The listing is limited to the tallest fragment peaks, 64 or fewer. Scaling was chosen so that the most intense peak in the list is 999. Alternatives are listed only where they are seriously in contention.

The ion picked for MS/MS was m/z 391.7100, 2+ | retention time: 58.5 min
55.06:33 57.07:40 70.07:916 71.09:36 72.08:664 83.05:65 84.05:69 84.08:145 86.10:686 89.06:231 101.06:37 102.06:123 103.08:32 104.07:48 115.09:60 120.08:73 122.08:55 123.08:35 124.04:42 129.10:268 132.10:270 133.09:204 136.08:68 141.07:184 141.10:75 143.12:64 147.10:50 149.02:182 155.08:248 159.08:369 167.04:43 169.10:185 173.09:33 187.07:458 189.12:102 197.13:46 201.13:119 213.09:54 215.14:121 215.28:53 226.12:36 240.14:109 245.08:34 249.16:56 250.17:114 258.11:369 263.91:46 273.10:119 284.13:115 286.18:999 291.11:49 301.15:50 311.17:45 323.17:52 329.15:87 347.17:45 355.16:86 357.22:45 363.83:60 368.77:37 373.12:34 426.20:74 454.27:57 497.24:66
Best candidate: GEAAPAPGL
Probability: 98%
PTMs: none
Formula: C34H55N9O12
Precursor mass error: +10.8 ppm
Matched intensity: 59%
Bond coverage: 7 of 8
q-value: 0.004
From protein: Doublesex- and mab-3-related transcription factor A2 (DMRTA2, Q96SC8)
Location: 297-305
Taxon: Homo sapiens
Order not shown by the fragments: G1-E2
Marked peaks:
70.07,imm(P)
84.05,imm(E-H2O)
86.10,imm(L/I)
102.06,imm(E)
132.10,y1
141.10,internal AP-CO
155.08,internal PG
159.08,a2
169.10,internal AP
187.07,b2
189.12,y2
226.12,internal APG
240.14,internal AAP
258.11,b3
286.18,y3
301.15,a4
311.17,internal AAPA
323.17,internal PAPG
329.15,b4
357.22,y4
426.20,b5
454.27,y5
497.24,b6

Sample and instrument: In terms of species, the sample is from Homo sapiens. Experimental condition: strain: HAP1; material: cultured cells; extract: HLA class I immunopeptides (W6/32 immunoprecipitation). The samples were not digested with a protease. The spectra come from Q Exactive HF, and fragmentation was by HCD.